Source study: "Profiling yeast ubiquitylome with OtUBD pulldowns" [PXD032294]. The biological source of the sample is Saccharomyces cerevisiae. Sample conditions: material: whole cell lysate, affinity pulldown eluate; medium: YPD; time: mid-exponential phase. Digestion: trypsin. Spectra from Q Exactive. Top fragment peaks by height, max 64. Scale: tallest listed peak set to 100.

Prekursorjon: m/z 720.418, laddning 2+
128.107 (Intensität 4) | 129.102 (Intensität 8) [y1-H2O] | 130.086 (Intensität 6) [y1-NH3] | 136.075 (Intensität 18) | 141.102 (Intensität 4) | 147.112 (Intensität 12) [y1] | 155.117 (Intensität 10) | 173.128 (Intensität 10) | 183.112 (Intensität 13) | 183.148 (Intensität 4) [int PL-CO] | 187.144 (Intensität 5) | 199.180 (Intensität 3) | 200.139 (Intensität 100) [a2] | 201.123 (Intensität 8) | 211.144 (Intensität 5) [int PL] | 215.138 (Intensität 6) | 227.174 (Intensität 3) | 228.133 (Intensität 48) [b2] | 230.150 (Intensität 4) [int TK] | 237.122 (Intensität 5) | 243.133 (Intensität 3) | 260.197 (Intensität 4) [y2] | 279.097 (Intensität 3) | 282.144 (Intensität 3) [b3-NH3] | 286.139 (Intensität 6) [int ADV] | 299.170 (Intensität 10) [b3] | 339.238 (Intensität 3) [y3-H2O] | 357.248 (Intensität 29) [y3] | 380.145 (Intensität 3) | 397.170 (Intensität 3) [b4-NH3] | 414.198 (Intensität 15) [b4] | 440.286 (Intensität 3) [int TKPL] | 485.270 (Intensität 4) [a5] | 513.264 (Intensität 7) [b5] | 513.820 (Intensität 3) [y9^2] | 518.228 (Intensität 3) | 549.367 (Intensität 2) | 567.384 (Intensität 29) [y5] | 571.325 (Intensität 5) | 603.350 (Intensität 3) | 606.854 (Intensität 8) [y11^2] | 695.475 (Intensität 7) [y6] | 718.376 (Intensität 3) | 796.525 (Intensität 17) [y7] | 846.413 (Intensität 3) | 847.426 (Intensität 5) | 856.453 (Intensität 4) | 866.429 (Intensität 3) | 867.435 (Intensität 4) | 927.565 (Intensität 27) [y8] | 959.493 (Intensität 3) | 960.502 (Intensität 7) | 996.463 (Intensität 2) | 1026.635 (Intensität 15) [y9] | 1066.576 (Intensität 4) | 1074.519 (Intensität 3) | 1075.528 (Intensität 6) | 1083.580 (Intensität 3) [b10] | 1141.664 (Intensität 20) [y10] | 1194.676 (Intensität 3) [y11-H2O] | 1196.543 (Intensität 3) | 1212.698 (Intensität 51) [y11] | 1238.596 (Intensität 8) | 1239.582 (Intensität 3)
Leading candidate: NIADVMTKPLPIK [0.99]
Explained intensity: 73%
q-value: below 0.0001
Neutral mass: 1438.821 Da
Stretches of unproven order: N1-I2, P9-L10